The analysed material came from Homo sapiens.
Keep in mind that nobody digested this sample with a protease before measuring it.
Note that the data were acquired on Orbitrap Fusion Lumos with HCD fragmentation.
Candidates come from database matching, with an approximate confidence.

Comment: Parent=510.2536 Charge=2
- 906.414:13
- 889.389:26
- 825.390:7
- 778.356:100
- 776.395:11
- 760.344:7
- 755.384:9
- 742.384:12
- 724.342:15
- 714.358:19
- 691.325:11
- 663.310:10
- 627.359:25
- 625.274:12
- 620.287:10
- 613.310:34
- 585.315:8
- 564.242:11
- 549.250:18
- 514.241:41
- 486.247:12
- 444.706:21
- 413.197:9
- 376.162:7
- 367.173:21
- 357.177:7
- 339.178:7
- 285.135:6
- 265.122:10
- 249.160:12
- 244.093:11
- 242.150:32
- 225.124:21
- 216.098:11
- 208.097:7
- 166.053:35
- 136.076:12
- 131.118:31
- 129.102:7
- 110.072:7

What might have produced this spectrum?
IQSAAHFVM[+15.9949]
Probability: 99%

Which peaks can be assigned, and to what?
166.053 is y1+ | 265.122 is y2+ | 549.250 is y4+ | 620.287 is y5+ | 691.325 is y6+ | 778.356 is y7+ | 906.414 is y8+ | 242.150 is b2+ | 755.384 is b7+ | 714.358 is y7-CH4SO+ | 760.344 is y7-H2O+ | 889.389 is y8-NH3+ | 444.706 is y8-H2O++ | 225.124 is b2-NH3+ | 216.098 is int. QS | 285.135 is int. HF | 367.173 is int. SAAH | 110.072 is imm(H)
Likely interfering peptide: NELVSTHGY, 2+, precursor 510.24. Ions: 244.093 is b2+ | 357.177 is b3+ | 376.162 is y3+ | 564.242 is y5+ | 663.310 is y6+ | 776.395 is y7+